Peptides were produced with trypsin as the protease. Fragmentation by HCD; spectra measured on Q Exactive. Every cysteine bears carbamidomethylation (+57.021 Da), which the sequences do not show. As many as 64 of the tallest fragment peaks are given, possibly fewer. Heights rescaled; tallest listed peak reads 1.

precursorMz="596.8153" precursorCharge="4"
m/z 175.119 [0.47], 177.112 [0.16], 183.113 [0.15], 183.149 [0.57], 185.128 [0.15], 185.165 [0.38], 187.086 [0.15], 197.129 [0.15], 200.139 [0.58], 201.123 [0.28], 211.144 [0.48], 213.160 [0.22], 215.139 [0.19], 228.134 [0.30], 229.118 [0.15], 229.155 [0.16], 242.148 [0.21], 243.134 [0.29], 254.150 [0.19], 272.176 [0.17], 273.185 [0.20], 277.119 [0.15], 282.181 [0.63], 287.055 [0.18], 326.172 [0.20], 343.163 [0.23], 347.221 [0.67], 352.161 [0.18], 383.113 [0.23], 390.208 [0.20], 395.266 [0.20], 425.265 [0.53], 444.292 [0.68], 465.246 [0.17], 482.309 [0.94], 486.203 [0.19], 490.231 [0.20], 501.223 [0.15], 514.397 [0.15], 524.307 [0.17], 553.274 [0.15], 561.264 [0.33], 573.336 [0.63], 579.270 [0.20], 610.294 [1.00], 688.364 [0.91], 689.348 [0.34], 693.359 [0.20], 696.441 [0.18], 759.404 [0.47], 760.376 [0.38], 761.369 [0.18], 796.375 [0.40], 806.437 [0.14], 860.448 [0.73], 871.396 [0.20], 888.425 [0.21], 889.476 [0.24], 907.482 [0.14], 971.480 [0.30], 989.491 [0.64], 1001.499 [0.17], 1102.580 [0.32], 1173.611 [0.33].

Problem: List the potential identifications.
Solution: NIDFAQAAGLPLAIETADEGLVR
Certainty: high

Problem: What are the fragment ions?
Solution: 175.12 -> y1 | 444.29 -> y4 | 573.34 -> y5 | 688.36 -> y6 | 759.40 -> y7 | 860.45 -> y8 | 989.49 -> y9 | 1102.58 -> y10 | 1173.61 -> y11 | 228.13 -> b2 | 343.16 -> b3 | 490.23 -> b4 | 561.26 -> b5 | 760.38 -> b7 | 888.43 -> b9 | 1001.50 -> b10 | 971.48 -> y9-H2O | 871.40 -> b9-NH3 | 200.14 -> a2 | 242.15 -> AGL internal | 282.18 -> PLA internal | 395.27 -> LPLA internal | 524.31 -> PLAIE internal